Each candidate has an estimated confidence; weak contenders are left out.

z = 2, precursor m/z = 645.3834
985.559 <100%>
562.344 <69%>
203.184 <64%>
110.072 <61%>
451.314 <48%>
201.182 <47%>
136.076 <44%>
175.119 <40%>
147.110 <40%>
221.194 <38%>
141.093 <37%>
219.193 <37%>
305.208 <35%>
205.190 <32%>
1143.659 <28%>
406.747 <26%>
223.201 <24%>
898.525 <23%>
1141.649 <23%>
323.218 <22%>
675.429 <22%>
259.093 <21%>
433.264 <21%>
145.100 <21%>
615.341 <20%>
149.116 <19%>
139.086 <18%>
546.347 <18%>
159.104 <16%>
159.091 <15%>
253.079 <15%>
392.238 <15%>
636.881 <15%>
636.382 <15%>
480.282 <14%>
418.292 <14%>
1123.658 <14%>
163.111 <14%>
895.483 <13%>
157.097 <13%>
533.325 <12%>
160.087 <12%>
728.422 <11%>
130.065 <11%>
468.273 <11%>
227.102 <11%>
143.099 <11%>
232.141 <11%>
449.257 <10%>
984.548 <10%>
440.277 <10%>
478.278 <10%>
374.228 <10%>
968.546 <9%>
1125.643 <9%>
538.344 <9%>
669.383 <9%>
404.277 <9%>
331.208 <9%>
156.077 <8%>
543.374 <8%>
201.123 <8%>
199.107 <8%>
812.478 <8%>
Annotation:
175.119,y1+
232.141,y2+
331.208,y3+
478.278,y4+
615.341,y5+
728.422,y6+
898.525,y8+
392.238,b1+
449.257,b2+
562.344,b3+
675.429,b4+
812.478,b5+
406.747,b5++
480.282,b6++
636.382,precursor-H2O++
636.881,precursor-NH3++
110.072,immonium H
Ranked matches:
  [iTRAQ8plex]-SGLIHFVGR: high, 99%
Mods: an iTRAQ 8-plex tag on the N-terminus | Elemental formula: C52[13C]7H96N17[15N]O14 | Cleavages seen: 8 of 8 | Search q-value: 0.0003 | Source protein: Serpin 3 (A0A0A0U6U7) | Position in protein: 398-406 | Species: Penaeus vannamei | Observed mass: 1288.752 Da | Stretches of unproven order: none

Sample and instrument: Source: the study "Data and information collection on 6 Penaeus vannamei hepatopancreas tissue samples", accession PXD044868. Sample species: Penaeus vannamei. Conditions of this sample: material: hepatopancreas; treatment: white spot syndrome virus infection; time: 12 h post infection. Digestion: trypsin. Instrument used: Q Exactive HF.